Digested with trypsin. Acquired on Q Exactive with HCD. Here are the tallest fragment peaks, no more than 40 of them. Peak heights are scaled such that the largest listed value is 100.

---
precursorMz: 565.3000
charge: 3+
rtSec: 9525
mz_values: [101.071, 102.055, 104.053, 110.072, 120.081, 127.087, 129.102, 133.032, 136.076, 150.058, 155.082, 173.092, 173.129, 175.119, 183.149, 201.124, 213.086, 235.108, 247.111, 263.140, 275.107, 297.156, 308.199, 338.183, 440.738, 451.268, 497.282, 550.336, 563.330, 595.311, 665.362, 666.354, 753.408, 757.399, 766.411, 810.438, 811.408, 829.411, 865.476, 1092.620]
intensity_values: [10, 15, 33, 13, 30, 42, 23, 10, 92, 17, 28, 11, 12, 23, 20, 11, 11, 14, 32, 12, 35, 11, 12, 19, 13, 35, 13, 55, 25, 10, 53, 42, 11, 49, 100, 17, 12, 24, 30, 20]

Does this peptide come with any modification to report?
None.

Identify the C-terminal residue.
Arginine, symbol R.

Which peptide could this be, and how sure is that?
GPPITEAYVTDVLYR [almost certain]

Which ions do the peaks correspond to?
102.055 immonium E
127.087 a(2)
136.076 immonium Y
155.082 b(2)
173.129 int VT-CO
175.119 y(1)
201.124 int VT
235.108 int AY
263.140 int YV
308.199 int PPI
338.183 y(2)
451.268 y(3)
550.336 y(4)
595.311 b(6)
665.362 y(5)
666.354 b(7)
766.411 y(6)
811.408 b(8)-H2O
829.411 b(8)
865.476 y(7)

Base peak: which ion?
The ion observed at m/z 766.411 is y(6). It represents the last 6 residues (TDVLYR), charge 1+.

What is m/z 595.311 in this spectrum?
Ion b(6) is the peak at m/z 595.311: the first 6 residues (GPPITE), charge 1+.